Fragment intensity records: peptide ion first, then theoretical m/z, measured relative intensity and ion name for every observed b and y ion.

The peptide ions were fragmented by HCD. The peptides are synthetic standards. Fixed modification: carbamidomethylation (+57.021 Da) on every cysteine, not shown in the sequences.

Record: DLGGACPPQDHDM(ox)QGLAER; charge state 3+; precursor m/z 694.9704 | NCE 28
175.119	3	y1
229.118	11	b2
286.140	4	b3
343.161	4	b4
375.199	2	y3
414.198	6	b5
536.746	1	y9 2+
574.229	3	b6
658.288	2	y11 2+
706.815	15	y12 2+
755.341	100	y13 2+
820.398	3	y7
835.357	23	y14 2+
870.875	5	y15 2+
896.393	7	b9
899.386	9	y16 2+
927.897	44	y17 2+
935.425	1	y8
1072.484	3	y9
1412.622	2	y12
1509.675	2	y13

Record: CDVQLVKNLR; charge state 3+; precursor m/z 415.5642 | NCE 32
175.119	51	y1
265.674	14	y4 2+
276.065	22	b2
288.203	25	y2
315.208	14	y5 2+
371.750	19	y6 2+
375.133	21	b3
402.246	56	y3
435.780	23	y7 2+
485.314	20	y8 2+
503.192	14	b4
530.341	100	y4
542.827	28	y9 2+
616.276	5	b5
629.409	67	y5
742.493	50	y6
870.552	19	y7

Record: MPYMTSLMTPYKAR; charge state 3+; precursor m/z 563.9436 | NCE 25
175.119	3	y1
229.101	7	b2
246.156	1	y2
317.687	23	y5 2+
368.211	10	y6 2+
374.251	3	y3
392.164	12	b3
433.731	2	y7 2+
490.273	2	y8 2+
523.204	2	b4
533.789	8	y9 2+
537.314	4	y4
584.313	28	y10 2+
634.367	48	y5
649.833	33	y11 2+
711.284	2	b6
731.365	60	y12 2+
735.415	16	y6
779.891	100	y13 2+
824.368	12	b7
866.455	9	y7
955.409	5	b8
979.539	3	y8
1056.456	2	b9
1066.571	3	y9
1167.619	4	y10
1298.660	2	y11

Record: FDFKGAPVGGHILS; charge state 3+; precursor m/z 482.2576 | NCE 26
106.050	14	y1
110.071	5	imm(H)
219.134	12	y2
263.103	22	b2
292.164	3	y6 2+
333.666	8	b6 2+
382.192	100	b7 2+
390.224	43	y8 2+
410.171	2	b3
431.727	7	b8 2+
460.237	1	b9 2+
469.277	5	y4
518.301	5	y11 2+
526.298	7	y5
557.277	54	b11 2+
583.320	89	y6
591.835	34	y12 2+
595.287	2	b5
613.819	29	b12 2+
649.349	34	y13 2+
666.325	68	b6
670.362	13	b13 2+
682.388	21	y7
763.377	6	b7
779.441	12	y8
862.446	2	b8
907.500	5	y10
976.489	3	b10

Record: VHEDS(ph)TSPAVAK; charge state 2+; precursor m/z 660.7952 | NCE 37
147.113	51	y1
218.150	55	y2
237.135	100	b2
317.218	26	y3
366.177	33	b3
485.308	49	y5
572.340	9	y6
611.261	28	y11 2+
836.282	13	b7
1004.372	20	b9

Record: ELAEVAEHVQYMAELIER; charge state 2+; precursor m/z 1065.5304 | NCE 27
175.119	20	y1
542.282	40	b5
730.409	20	y6
794.893	40	y13 2+
844.427	40	y14 2+
879.421	40	b8
944.467	40	y16 2+
978.489	20	b9
1152.572	100	y9
1251.640	40	y10
1388.699	80	y11
1517.742	40	y12
1588.779	40	y13

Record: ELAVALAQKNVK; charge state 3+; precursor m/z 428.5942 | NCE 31
147.113	58	y1
243.134	22	b2
246.181	9	y2
314.171	17	b3
344.211	18	y6 2+
360.224	20	y3
400.753	42	y7 2+
436.272	73	y8 2+
484.277	5	b5
488.319	25	y4
616.378	31	y5
687.415	100	y6
796.456	3	b8
800.499	45	y7
871.536	47	y8

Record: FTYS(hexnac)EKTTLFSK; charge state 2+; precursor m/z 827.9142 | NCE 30
147.113	28	y1
234.145	100	y2
249.123	62	b2
381.213	51	y3
412.187	6	b3
477.269	5	y8 2+
494.297	9	y4
595.345	30	y5
696.393	83	y6
824.488	74	y7
953.530	59	y8

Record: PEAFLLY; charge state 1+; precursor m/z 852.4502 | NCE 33
227.103	41	b2
295.165	8	y2
298.140	100	b3
445.208	68	b4
558.292	43	b5
626.355	4	y5
671.376	11	b6

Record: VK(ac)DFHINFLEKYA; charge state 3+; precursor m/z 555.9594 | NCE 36
253.118	100	y2
270.181	56	b2
335.171	46	b5 2+
381.213	71	y3
385.208	56	b3
391.713	8	b6 2+
448.735	50	b7 2+
510.256	28	y4
522.269	18	b8 2+
532.277	26	b4
567.801	7	y9 2+
623.340	17	y5
641.335	63	y10 2+
669.336	82	b5
770.408	6	y6
782.420	24	b6
783.901	16	y12 2+
884.451	22	y7
896.462	31	b7
997.535	8	y8
1043.531	42	b8
1156.615	14	b9